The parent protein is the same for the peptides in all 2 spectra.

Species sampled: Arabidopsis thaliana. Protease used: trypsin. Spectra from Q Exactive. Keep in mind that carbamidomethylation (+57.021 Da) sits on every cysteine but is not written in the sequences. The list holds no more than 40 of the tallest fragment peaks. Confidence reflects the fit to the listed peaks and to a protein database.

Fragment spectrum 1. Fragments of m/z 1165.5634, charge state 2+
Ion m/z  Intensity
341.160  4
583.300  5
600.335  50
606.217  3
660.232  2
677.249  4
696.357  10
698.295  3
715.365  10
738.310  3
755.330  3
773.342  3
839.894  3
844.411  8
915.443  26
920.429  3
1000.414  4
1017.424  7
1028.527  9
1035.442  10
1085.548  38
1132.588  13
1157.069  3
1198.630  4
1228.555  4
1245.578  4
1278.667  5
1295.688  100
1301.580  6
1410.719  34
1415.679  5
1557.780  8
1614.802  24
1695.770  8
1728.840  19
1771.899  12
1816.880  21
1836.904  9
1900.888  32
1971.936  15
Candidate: TGSLAGDNGFDPLGLAEDPENLK
Confidence in the match: high, 99%
Peaks accounted for:
1295.688  y12
600.335  y5
1085.548  y10
1410.719  y13
1900.888  y18
915.443  y8
1614.802  y15
1728.840  y16
1971.936  y19
715.365  y6
1035.442  b11
1028.527  y9
1557.780  y14
844.411  y7
1017.424  b11-H2O
1278.667  y12-NH3
1415.679  b15
1228.555  b13-NH3
1245.578  b13
1198.630  y11
755.330  b9-H2O
773.342  b9

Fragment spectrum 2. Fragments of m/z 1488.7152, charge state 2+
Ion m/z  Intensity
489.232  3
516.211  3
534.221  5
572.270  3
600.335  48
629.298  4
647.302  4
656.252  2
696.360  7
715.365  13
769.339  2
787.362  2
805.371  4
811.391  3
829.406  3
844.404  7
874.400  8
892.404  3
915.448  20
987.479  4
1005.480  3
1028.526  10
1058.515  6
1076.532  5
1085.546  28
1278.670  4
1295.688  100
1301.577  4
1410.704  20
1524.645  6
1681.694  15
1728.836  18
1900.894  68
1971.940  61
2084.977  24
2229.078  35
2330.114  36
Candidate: ASPDYLTGSLAGDNGFDPLGLAEDPENLK
Confidence in the match: high, 99%
Peaks accounted for:
1295.688  y12
1900.894  y18
1971.940  y19
600.335  y5
2330.114  y23
2229.078  y22
1085.546  y10
2084.977  y20
915.448  y8
1410.704  y13
1728.836  y16
715.365  y6
1028.526  y9
874.400  b9-H2O
844.404  y7
1058.515  b11-H2O
1076.532  b11
534.221  b5
1278.670  y12-NH3
629.298  b6-H2O
987.479  b10-H2O
805.371  b8
647.302  b6
489.232  internal PDYL
1005.480  b10
892.404  b9
516.211  b5-H2O
787.362  b8-H2O

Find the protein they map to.
Chlorophyll a-b binding protein 4, chloroplastic (LHCA4, P27521).

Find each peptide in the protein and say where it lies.
ASPDYLTGSLAGDNGFDPLGLAEDPENLK (62-90), TGSLAGDNGFDPLGLAEDPENLK (68-90).

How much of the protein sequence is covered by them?
29 of 251 residues (12%).